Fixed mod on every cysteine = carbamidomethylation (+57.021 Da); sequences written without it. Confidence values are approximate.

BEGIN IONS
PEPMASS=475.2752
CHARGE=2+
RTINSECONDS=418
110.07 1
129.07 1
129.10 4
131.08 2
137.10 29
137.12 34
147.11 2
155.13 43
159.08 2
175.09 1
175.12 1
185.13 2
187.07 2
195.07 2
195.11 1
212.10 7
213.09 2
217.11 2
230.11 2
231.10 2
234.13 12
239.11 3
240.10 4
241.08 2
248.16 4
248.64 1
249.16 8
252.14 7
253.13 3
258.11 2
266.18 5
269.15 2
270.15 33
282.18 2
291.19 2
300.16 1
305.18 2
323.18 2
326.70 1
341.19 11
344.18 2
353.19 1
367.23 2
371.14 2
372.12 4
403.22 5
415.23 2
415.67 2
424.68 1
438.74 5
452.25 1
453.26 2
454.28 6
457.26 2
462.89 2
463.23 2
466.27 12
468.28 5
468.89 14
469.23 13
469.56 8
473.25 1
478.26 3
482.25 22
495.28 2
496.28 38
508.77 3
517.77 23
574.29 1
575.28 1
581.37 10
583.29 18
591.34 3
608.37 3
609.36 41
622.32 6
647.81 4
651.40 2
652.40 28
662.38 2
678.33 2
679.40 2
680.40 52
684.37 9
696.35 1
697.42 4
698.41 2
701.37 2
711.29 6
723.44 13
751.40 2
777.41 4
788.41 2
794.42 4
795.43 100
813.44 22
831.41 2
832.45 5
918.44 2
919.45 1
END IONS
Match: VR[+10.0083]TELADK[+8.0142]
Match confidence: 0.99
Modifications: a heavy SILAC label on R2 and a heavy SILAC label on K8
Calculated mass: 948.5359 Da
Precursor error: -0.1 ppm
Share of listed intensity explained: 59%
Bond coverage: 6 of 7
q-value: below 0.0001
Protein match: Myosin-9 (MYH9, P35579)
Organism: Homo sapiens
Stretches of unproven order: V1-R2
Fragment ions: [(137.12, "y1-H2O"), (155.13, "y1"), (159.08, "internal AD-CO"), (185.13, "internal LA"), (187.07, "internal AD"), (213.09, "internal TE-H2O"), (231.10, "internal TE"), (248.64, "b4++"), (249.16, "b2-NH3"), (252.14, "y2-H2O"), (253.13, "y2-NH3"), (266.18, "b2"), (270.15, "y2"), (300.16, "internal LAD"), (323.18, "y3-H2O"), (341.19, "y3"), (344.18, "internal TEL"), (367.23, "b3"), (454.28, "y4"), (466.27, "prec-H2O++"), (468.28, "a4"), (496.28, "b4"), (581.37, "a5"), (609.36, "b5"), (652.40, "a6"), (680.40, "b6"), (684.37, "y6"), (777.41, "b7-H2O"), (795.43, "b7")]

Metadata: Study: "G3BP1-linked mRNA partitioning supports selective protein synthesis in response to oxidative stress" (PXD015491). The origin of the sample is Homo sapiens. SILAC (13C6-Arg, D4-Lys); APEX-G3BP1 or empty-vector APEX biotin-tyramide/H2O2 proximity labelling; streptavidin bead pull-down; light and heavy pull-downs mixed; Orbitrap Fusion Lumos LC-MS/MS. Conditions of this sample: strain: PC-3; material: cells; extract: streptavidin pull-down of APEX-biotinylated proteins; silac mix: light empty-vector APEX control and heavy APEX-G3BP1. Proteolysis: trypsin. Fragmentation was carried out by HCD, with Orbitrap Fusion Lumos as the instrument.